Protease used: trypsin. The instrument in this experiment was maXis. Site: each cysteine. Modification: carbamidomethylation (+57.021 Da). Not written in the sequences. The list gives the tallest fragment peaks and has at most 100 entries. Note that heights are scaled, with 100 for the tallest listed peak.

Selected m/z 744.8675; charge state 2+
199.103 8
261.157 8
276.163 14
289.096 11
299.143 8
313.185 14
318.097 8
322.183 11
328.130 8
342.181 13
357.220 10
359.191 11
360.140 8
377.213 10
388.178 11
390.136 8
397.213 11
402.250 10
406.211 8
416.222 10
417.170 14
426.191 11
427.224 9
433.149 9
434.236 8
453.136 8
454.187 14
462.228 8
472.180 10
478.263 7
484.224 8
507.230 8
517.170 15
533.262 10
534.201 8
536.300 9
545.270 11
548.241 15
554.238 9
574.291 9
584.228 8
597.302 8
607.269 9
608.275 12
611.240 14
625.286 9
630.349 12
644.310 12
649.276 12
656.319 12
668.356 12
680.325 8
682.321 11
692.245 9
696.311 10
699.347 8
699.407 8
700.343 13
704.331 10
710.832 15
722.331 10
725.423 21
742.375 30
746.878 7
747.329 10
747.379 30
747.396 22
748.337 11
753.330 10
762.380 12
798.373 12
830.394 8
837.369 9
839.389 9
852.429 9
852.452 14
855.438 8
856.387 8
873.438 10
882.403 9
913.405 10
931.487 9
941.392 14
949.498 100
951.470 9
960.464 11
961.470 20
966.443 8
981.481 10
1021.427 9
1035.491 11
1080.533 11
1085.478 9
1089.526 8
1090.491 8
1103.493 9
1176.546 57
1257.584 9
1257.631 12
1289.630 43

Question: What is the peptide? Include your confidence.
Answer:
1) AQLSESENVENLR	confident, 99%

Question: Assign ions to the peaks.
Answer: 1176.546 [y10], 1289.630 [y11], 313.185 [b3], 700.343 [y12-H2O++], 630.349 [y5], 545.270 [y9++], 960.464 [y8], 873.438 [y7], 402.250 [y3], 1089.526 [y9], 855.438 [y7-H2O]

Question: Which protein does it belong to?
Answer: Interactor of constitutive active ROPs 2, chloroplastic (ICR2, Q9ZQC5), residues 173 to 185; it is shared, with other genes numbering 3.

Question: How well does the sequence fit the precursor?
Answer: Error -0.8 ppm vs. calculated m/z 744.8681.